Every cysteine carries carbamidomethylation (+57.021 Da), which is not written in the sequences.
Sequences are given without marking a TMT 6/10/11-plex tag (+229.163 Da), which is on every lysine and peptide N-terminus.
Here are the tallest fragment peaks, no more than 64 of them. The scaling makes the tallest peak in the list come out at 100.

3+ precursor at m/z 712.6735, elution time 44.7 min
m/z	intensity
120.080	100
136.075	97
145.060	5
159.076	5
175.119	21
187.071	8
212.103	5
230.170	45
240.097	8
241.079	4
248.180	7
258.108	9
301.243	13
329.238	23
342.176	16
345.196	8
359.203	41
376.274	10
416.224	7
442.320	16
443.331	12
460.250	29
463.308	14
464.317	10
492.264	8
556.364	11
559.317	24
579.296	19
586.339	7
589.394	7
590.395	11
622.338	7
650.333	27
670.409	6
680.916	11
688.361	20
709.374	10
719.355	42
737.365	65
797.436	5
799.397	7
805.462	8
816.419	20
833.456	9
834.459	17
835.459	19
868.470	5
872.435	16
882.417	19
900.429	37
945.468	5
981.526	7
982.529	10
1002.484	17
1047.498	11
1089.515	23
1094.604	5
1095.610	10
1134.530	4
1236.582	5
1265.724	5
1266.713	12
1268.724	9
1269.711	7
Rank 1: DFSASYFSGEQEVTPSR 99%
Modified residues: only the fixed ones | Matched intensity: 72% | Backbone bonds with an ion: 15 of 16 | Protein: Centromere protein F (CENPF, P49454) | Position in protein: 240-256 | Species: Homo sapiens
Peaks accounted for:
175.119: y1
359.203: y3
460.250: y4
559.317: y5
688.361: y6
816.419: y7
945.468: y8
1002.484: y9
1089.515: y10
1236.582: y11
345.196: b1
492.264: b2
579.296: b3
650.333: b4
737.365: b5
900.429: b6
1047.498: b7
1134.530: b8
342.176: y3-17
799.397: y7-17
719.355: b5-18
882.417: b6-18
622.338: a4
709.374: a5
872.435: a6
145.060: internal-SG
159.076: internal-SA
187.071: internal-GE
240.097: internal-EQ-18
258.108: internal-EQ
120.080: imm F
136.075: imm Y
230.170: tag ion

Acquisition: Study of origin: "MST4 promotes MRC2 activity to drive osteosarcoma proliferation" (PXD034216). The biological source of the sample is Homo sapiens. Sample details: strain: SaOS-2; material: osteosarcoma cells; tmt mix: MST4 overexpression and empty vector control, three replicates each. Digest: trypsin. Instrument: Orbitrap Fusion, HCD.